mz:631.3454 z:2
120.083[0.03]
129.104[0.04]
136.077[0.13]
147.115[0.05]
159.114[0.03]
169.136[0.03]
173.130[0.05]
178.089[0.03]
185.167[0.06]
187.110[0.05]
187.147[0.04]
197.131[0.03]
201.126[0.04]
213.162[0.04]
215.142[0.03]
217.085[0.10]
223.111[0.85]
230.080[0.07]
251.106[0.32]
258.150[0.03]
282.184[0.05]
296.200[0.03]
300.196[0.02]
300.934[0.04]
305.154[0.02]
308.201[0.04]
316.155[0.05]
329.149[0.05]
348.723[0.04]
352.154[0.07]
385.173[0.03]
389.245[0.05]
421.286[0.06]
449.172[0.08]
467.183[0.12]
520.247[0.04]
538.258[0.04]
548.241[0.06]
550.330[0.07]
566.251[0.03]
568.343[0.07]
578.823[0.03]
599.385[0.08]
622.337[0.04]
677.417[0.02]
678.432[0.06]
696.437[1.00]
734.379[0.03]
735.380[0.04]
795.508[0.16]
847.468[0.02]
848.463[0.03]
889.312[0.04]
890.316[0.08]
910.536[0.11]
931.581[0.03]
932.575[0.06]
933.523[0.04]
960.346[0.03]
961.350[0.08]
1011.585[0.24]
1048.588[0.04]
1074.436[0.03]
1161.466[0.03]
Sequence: SYTDVPPLLEK
Confidence: 99%
PTMs: none; Elemental formula: C58H92N12O19; Calculated monoisotopic mass: 1260.6602 Da; Matched intensity: 74%; Observed mass: 1260.676 Da; Order not fixed by the main ion series: S1-Y2, P7-L8, L9-E10
Interpreted peaks: {"y6": 696.437, "a2": 223.111, "b2": 251.106, "y9": 1011.585, "y7": 795.508, "immonium Y": 136.077, "b4": 467.183, "y8": 910.536, "internal TD": 217.085, "b4-H2O": 449.172, "y5": 599.385, "b3": 352.154, "internal PPLLE": 550.330, "b5-H2O": 548.241, "y6-H2O": 678.432, "internal PPLL": 421.286, "y1": 147.115, "y3": 389.245, "internal TDV": 316.155, "y6²⁺": 348.723, "internal PPL": 308.201, "precursor-H2O²⁺": 622.337, "a5": 538.258, "y1-H2O": 129.104, "internal VP": 197.131, "internal VP-CO": 169.136, "y2-H2O": 258.150, "b5": 566.251, "y10-H2O²⁺": 578.823, "y5²⁺": 300.196}

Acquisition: Recorded for this sample: material: bacterial cells; medium: meat simulation medium; time: exponential growth phase. Proteins were proteolysed with trypsin. The spectra come from Q Exactive HF-X, and fragmentation was by HCD.